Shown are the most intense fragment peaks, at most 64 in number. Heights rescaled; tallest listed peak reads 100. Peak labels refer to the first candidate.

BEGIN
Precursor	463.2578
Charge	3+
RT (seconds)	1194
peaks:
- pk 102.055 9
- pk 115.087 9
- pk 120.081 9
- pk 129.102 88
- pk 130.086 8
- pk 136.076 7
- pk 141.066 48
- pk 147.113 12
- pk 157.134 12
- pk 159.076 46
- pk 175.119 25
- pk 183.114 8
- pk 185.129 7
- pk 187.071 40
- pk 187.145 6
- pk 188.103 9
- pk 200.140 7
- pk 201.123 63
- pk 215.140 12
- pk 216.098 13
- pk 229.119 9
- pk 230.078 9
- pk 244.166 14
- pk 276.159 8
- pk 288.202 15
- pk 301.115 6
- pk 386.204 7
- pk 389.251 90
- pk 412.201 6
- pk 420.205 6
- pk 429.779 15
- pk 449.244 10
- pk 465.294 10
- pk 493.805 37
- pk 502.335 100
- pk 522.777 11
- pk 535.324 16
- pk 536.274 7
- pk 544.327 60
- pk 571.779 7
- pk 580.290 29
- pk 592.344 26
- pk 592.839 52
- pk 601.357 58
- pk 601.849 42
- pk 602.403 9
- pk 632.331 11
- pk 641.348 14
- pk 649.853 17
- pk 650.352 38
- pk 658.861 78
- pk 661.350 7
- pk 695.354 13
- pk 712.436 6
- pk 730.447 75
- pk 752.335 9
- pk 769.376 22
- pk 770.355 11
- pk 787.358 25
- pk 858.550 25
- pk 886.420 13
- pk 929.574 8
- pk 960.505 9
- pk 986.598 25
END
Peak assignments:
175.119: y1
288.202: y2
389.251: y3
502.335: y4
730.447: y6
858.550: y7
429.779: y7++
929.574: y8
465.294: y8++
986.598: y9
493.805: y9++
544.327: y10++
601.357: y11++
658.861: y12++
187.071: b2
301.115: b3
787.358: b8
886.420: b9
712.436: y6-H2O
535.324: y10-H2O++
592.344: y11-H2O++
592.839: y11-NH3++
649.853: y12-H2O++
650.352: y12-NH3++
159.076: a2
187.145: internal LT-CO
188.103: internal NT-CO
200.140: internal AK
201.123: internal EV-CO
215.140: internal LT
216.098: internal NT
229.119: internal EV
230.078: internal DN
386.204: internal GAKE
102.055: E immonium
Interpretation: ADNTGAKEVLTIR
Posterior probability: 99%
Modifications: none; Precursor error: +3.5 ppm; Bond coverage: 12 of 12; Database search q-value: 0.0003; Protein: Large ribosomal subunit protein uL14 (rplN, F0RF02); Protein's organism: Cellulophaga lytica; Observed mass: 1386.752 Da; Residues whose order the peaks leave open: none

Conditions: Organisms in this study: Cellulophaga lytica and Pseudosulfitobacter pseudonitzschiae. The sample: material: cells from agar colonies; medium: RMAR agar (1.2% agar). Proteolysis was carried out with trypsin. Instrument and fragmentation method: Orbitrap Exploris 480, HCD.